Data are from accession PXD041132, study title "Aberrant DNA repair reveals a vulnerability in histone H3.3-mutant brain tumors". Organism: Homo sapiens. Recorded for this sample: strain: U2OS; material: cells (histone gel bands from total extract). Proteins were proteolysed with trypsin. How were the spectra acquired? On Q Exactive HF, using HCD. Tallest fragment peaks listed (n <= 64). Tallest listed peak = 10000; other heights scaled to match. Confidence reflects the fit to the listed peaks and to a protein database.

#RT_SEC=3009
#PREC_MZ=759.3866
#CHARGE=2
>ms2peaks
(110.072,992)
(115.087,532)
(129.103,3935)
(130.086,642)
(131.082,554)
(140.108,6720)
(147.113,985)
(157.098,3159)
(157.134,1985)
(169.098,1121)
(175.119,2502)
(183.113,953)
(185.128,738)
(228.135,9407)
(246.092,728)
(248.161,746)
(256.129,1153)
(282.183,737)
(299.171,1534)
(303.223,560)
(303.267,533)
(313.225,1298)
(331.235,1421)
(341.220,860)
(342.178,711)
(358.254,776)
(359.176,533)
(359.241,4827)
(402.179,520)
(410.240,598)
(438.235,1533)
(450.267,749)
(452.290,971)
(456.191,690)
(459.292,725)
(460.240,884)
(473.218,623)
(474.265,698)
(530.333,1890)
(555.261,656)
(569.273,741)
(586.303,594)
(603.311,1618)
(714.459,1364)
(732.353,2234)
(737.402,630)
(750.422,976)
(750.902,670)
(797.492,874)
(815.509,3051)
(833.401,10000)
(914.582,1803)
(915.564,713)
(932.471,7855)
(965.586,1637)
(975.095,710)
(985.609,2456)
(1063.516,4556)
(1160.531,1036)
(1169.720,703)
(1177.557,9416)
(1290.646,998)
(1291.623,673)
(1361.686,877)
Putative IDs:
* GVAINMVTEEDK[+56.0262]R: 90%
Modifications: propionylation on K12 | Calculated monoisotopic mass: 1516.7555 Da | Precursor mass error: +2.0 ppm | Backbone bonds with an ion: 11 of 12 | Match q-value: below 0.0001 | Protein match: Eukaryotic initiation factor 4A-I (EIF4A1, P60842) | Location: 370-382 | Species: Homo sapiens | Order not shown by the fragments: G1-V2
Ion assignments: 175.119 -> y1+, 359.241 -> y2+, 474.265 -> y3+, 603.311 -> y4+, 732.353 -> y5+, 833.401 -> y6+, 932.471 -> y7+, 1063.516 -> y8+, 1177.557 -> y9+, 1290.646 -> y10+, 1361.686 -> y11+, 157.098 -> b2+, 228.135 -> b3+, 341.220 -> b4+, 586.303 -> b6+, 1160.531 -> y9-NH3+, 438.235 -> b5-NH3+, 569.273 -> b6-NH3+, 129.103 -> a2+, 313.225 -> a4+, 157.134 -> internal AI-CO, 185.128 -> internal AI, 246.092 -> internal NM, 299.171 -> internal AIN, 359.176 -> internal INM